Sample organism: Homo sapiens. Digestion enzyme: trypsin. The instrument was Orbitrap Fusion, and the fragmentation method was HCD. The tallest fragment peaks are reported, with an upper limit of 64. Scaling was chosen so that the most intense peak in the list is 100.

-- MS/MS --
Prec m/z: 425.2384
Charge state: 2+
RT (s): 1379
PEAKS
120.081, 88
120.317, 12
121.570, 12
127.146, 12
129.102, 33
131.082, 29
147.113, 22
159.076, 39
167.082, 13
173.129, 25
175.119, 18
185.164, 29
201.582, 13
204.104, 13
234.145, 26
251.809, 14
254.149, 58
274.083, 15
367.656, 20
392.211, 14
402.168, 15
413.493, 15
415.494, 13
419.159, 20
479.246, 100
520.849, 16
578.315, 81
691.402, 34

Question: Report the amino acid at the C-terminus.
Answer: Residue: lysine (K).

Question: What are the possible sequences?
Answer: ASLVSSASK (almost certain)

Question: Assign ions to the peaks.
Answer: 129.102 [y1-H2O] | 131.082 [a2] | 147.113 [y1] | 159.076 [b2] | 234.145 [y2] | 254.149 [b3-H2O] | 392.211 [y4] | 479.246 [y5] | 578.315 [y6] | 691.402 [y7]

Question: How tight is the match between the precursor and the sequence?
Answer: Theory gives m/z 425.2374; the error is then +2.2 ppm.